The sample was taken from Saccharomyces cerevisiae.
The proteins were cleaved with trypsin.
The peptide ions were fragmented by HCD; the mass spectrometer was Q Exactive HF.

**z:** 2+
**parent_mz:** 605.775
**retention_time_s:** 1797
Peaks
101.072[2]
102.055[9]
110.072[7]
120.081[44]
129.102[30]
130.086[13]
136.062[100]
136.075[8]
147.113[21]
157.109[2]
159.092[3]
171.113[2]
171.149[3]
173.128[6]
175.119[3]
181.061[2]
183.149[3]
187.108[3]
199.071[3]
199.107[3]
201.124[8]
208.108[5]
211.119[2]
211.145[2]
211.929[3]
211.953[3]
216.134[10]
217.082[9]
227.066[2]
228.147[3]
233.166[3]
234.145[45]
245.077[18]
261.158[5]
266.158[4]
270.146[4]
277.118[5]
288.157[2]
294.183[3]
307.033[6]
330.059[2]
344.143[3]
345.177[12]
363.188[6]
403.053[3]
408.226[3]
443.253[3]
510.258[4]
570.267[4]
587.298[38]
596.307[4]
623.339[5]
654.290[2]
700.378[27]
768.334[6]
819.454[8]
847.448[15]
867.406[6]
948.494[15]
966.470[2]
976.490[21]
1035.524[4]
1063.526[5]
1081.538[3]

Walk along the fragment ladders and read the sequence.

The neutral mass of the precursor (m/z 605.775, 2+) is 1209.535 Da.

y ions read from the C-terminal end; the starting point is water plus a proton (19.018):
y1 147.113: +128.095 = K
y? 261.158: +114.045 = maybe N, or G + G
y? 408.226: +147.068 = F
y? 654.290: +246.064 = maybe D + M; order not shown
y? 768.334: +114.044 = N
y? 867.406: +99.072 = V
y? 966.470: +99.064 = V
End of the y ladder to MH+: 244.07 = maybe D + E, or M(+15.99) + P; order not shown

For the b series, read from the N-terminus and start from a proton (1.007):
b2 245.077: +244.070 = maybe D + E, or M(+15.99) + P; order not shown
b3 344.143: +99.066 = V

These steps get as far as <gap 244.070>VVN<gap 246.064>F<gap 114.045>K, leaving the gaps open.

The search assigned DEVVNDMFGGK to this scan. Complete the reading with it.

- DE: calculated 244.070, observed 244.070
- DM: calculated 246.067, observed 246.064
- GG: calculated 114.043, observed 114.045
Whole peptide: calculated 1209.534 Da, measured 1209.535.

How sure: 99%
Peak identities:
  102.055 immonium E
  120.081 immonium F
  129.102 y(1)-H2O
  130.086 y(1)-NH3
  147.113 y(1)
  187.108 y(2)-NH3
  217.082 a(2)
  227.066 b(2)-H2O
  245.077 b(2)
  261.158 y(3)
  344.143 b(3)
  408.226 y(4)
  654.290 y(6)
  768.334 y(7)
  867.406 y(8)
  966.470 y(9)